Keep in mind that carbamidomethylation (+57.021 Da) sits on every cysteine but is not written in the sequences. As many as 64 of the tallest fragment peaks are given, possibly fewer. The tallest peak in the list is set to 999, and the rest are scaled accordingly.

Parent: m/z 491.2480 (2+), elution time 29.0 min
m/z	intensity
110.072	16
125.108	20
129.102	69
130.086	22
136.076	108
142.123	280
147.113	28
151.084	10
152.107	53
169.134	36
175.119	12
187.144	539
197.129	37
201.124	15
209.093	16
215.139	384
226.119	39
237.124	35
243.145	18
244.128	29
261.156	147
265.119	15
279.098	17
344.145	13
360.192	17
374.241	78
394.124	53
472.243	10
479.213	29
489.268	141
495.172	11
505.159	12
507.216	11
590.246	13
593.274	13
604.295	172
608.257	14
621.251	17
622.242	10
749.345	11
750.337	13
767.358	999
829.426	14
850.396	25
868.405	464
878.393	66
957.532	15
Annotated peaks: {"129.102": "y(1)-H2O", "130.086": "y(1)-NH3", "136.076": "immonium Y", "147.113": "y(1)", "187.144": "a(2)", "197.129": "b(2)-H2O", "215.139": "b(2)", "237.124": "TY-CO internal", "243.145": "y(2)-H2O", "244.128": "y(2)-NH3", "261.156": "y(2)", "265.119": "TY internal", "279.098": "YD internal", "344.145": "DDI internal", "360.192": "b(3)-H2O", "374.241": "y(3)", "394.124": "YDD internal", "472.243": "y(4)-NH3", "489.268": "y(4)", "495.172": "TYDD internal", "590.246": "b(5)-H2O", "604.295": "y(5)", "608.257": "b(5)", "749.345": "y(6)-H2O", "750.337": "y(6)-NH3", "767.358": "y(6)", "850.396": "y(7)-H2O", "868.405": "y(7)"}
Best match: ITYDDINK
Assignment confidence: 0.99
PTMs: none
Molecular formula: C43H68N10O16
Precursor error: -0.0 ppm
Intensity explained: 84%
Cleavages seen: 7 of 7
Species: Homo sapiens
Precursor neutral mass: 980.481 Da
Order not shown by the fragments: none

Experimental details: The material is from Homo sapiens. The data were collected using HCD fragmentation.